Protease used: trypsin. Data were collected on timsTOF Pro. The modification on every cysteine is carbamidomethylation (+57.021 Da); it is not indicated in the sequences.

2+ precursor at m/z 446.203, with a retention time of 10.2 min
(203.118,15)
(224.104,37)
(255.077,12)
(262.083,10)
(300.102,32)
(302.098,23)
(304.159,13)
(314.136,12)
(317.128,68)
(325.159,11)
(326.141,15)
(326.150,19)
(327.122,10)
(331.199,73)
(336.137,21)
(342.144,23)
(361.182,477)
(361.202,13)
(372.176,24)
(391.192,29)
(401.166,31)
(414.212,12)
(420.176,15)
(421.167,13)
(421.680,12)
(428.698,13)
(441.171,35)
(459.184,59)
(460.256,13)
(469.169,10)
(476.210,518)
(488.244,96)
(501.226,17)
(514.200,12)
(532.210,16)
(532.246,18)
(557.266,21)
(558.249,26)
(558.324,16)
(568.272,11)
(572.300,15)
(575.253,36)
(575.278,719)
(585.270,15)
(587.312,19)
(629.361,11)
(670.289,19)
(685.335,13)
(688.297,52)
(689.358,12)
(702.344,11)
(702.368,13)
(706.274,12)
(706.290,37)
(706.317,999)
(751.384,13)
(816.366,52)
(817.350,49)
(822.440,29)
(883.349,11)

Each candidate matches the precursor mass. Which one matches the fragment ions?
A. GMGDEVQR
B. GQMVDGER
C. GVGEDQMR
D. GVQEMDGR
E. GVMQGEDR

B = GQMVDGER. Matched b and y fragment ions: 0 for A, 6 for B, 0 for C, 0 for D and 1 for E.

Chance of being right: 99%
Assigned peaks:
mz,ion
706.317,y6
575.278,y5
476.210,y4
361.182,y3
317.128,b3
459.184,y4-NH3
816.366,y7-H2O
817.350,y7-NH3
300.102,b3-NH3
401.166,internal VDGE
558.249,y5-NH3
302.098,internal DGE
557.266,y5-H2O
304.159,y2
514.200,b5-NH3
Likely interfering peptide: HIQKEDVPSER [z=3] - y3 391.192, y4 488.244, y5 587.312, y6 702.344